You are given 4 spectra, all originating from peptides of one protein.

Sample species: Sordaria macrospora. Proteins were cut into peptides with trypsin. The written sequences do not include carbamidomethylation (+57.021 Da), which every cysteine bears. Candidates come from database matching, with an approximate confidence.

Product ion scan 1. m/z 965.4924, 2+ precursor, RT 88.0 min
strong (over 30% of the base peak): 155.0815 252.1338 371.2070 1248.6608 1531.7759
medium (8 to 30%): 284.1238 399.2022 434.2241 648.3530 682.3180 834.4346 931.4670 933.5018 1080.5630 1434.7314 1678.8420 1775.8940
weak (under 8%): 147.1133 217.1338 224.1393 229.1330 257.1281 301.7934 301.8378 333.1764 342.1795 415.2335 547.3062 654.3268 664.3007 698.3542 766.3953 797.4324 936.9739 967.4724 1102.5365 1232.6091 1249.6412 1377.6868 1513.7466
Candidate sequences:
1) GPPFPGEPAFVWTITGEK - 0.99
Peaks accounted for:
| m/z | ion |
|---|---|
| 147.11 | y1 |
| 333.18 | y3 |
| 434.22 | y4 |
| 547.31 | y5 |
| 648.35 | y6 |
| 834.43 | y7 |
| 933.50 | y8 |
| 1080.56 | y9 |
| 1248.66 | y11 |
| 1434.73 | y13 |
| 1531.78 | y14 |
| 766.40 | y14 2+ |
| 1678.84 | y15 |
| 1775.89 | y16 |
| 936.97 | y17 2+ |
| 155.08 | b2 |
| 252.13 | b3 |
| 399.20 | b4 |
| 682.32 | b7 |
| 224.14 | a3 |
| 371.21 | a4 |
| 654.33 | a7 |
| 284.12 | PGE internal |
| 342.18 | PPF internal |
| 415.23 | PAFV internal |

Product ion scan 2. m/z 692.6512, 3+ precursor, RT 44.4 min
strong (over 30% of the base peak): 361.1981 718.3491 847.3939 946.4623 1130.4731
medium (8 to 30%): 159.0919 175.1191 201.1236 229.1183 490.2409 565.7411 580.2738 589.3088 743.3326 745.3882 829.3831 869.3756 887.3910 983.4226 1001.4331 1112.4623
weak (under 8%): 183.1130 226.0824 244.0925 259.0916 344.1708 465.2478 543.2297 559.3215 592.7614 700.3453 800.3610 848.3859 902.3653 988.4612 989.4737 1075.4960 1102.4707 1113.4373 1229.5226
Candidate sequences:
1) VEVHDYGSNEVEEVEWR - 0.99
Peaks accounted for:
| m/z | ion |
|---|---|
| 175.12 | y1 |
| 361.20 | y2 |
| 490.24 | y3 |
| 589.31 | y4 |
| 718.35 | y5 |
| 847.39 | y6 |
| 946.46 | y7 |
| 1075.50 | y8 |
| 229.12 | b2 |
| 465.25 | b4 |
| 580.27 | b5 |
| 743.33 | b6 |
| 800.36 | b7 |
| 887.39 | b8 |
| 1001.43 | b9 |
| 1130.47 | b10 |
| 565.74 | b10 2+ |
| 344.17 | y2-NH3 |
| 700.35 | y5-H2O |
| 829.38 | y6-H2O |
| 869.38 | b8-H2O |
| 983.42 | b9-H2O |
| 1112.46 | b10-H2O |
| 201.12 | a2 |
| 226.08 | NE-H2O internal |
| 244.09 | NE internal |
| 259.09 | EE internal |
| 159.09 | W immonium |

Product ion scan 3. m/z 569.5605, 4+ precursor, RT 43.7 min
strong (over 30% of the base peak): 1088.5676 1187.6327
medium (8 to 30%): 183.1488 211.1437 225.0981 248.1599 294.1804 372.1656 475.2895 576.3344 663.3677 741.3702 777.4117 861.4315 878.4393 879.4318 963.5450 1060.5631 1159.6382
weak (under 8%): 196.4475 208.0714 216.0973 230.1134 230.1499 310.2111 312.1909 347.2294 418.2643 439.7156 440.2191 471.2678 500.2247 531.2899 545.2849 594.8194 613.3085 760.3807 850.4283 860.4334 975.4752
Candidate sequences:
1) SHFQIQHPLVPITNSTGAVTK - 0.99
Peaks accounted for:
| m/z | ion |
|---|---|
| 248.16 | y2 |
| 347.23 | y3 |
| 418.26 | y4 |
| 475.29 | y5 |
| 576.33 | y6 |
| 663.37 | y7 |
| 777.41 | y8 |
| 225.10 | b2 |
| 372.17 | b3 |
| 500.22 | b4 |
| 613.31 | b5 |
| 741.37 | b6 |
| 878.44 | b7 |
| 439.72 | b7 2+ |
| 975.48 | b8 |
| 1088.57 | b9 |
| 1187.63 | b10 |
| 230.15 | y2-H2O |
| 760.38 | y8-NH3 |
| 861.43 | y9-NH3 |
| 850.43 | a7 |
| 1060.56 | a9 |
| 1159.64 | a10 |
| 183.15 | PL-CO internal |
| 211.14 | PL internal |
| 216.10 | TN internal |
| 230.11 | TGA internal |
| 294.18 | PIT-H2O internal |
| 310.21 | PLV internal |
| 312.19 | PIT internal |

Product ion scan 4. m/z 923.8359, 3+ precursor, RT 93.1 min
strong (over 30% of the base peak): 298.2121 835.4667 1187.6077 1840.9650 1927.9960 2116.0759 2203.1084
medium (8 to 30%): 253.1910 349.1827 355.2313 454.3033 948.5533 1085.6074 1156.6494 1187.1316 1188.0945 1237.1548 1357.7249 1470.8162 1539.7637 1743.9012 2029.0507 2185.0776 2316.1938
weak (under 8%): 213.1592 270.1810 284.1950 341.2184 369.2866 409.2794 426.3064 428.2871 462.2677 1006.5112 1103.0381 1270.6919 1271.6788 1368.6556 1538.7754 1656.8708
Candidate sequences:
1) LALVGLSSTSPSWLSNAHLPYLLSSR - 0.99
Peaks accounted for:
| m/z | ion |
|---|---|
| 349.18 | y3 |
| 462.27 | y4 |
| 835.47 | y7 |
| 948.55 | y8 |
| 1085.61 | y9 |
| 1156.65 | y10 |
| 1270.69 | y11 |
| 1357.72 | y12 |
| 1470.82 | y13 |
| 1656.87 | y14 |
| 1743.90 | y15 |
| 1840.97 | y16 |
| 1928.00 | y17 |
| 2029.05 | y18 |
| 2116.08 | y19 |
| 2203.11 | y20 |
| 2316.19 | y21 |
| 298.21 | b3 |
| 454.30 | b5 |
| 1006.51 | y18-NH3 2+ |
| 2185.08 | y20-H2O |
| 426.31 | a5 |
| 213.16 | LV internal |
| 270.18 | LVG internal |
| 284.20 | ALV internal |
| 341.22 | ALVG internal |

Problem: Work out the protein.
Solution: Gfo/Idh/MocA-like oxidoreductase N-terminal domain-containing protein (SMACR_03899, A0A8S8ZQ12).

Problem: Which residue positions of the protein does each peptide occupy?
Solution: LALVGLSSTSPSWLSNAHLPYLLSSR (6-31), SHFQIQHPLVPITNSTGAVTK (225-245), GPPFPGEPAFVWTITGEK (280-297), VEVHDYGSNEVEEVEWR (319-335).

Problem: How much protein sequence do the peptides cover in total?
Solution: 18% of the protein: 82 of 457 residues.